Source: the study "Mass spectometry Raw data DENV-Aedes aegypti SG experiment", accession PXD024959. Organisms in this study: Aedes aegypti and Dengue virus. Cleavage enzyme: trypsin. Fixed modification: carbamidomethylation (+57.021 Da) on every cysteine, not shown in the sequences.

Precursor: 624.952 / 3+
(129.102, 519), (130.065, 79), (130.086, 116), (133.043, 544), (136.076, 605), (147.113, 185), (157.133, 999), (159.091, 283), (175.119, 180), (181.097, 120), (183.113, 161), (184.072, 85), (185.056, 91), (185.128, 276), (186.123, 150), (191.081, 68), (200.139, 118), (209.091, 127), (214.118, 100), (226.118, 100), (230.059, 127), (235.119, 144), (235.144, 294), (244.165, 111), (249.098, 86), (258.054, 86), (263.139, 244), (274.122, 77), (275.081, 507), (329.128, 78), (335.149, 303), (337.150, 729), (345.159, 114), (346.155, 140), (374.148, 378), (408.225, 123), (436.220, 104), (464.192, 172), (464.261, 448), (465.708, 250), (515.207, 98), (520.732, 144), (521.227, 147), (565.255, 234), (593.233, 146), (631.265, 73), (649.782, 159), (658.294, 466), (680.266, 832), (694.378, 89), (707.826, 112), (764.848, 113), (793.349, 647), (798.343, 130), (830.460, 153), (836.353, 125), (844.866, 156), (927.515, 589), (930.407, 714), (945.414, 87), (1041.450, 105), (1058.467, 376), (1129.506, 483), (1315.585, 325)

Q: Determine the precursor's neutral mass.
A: The expression (m/z − 1.00728) × 3 evaluates to 1871.834 Da.

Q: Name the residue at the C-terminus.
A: Arginine, written R.

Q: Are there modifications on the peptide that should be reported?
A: None.

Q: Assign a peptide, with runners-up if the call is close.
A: ALCNVWAQHLSEECR, almost certain

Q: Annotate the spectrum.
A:
133.043,Imm-C(cam)
157.133,a2
159.091,Imm-W
175.119,y1
185.128,b2
186.123,internal-NV-CO
214.118,internal-NV
274.122,internal-LC
275.081,internal-CN
335.149,y2
345.159,b3
374.148,internal-CNV
464.192,y3
465.708,y7 2+
520.732,y8-H2O 2+
521.227,y8-NH3 2+
565.255,y9 2+
593.233,y4
649.782,y10-NH3 2+
658.294,y10 2+
680.266,y5
707.826,y11 2+
764.848,y12 2+
793.349,y6
836.353,y13-NH3 2+
844.866,y13 2+
930.407,y7
1058.467,y8
1129.506,y9
1315.585,y10

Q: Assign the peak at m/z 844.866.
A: The ion at m/z 844.866 is y13 2+, corresponding to the last 13 residues (CNVWAQHLSEECR), charge 2+.

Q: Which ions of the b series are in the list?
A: b2 and b3.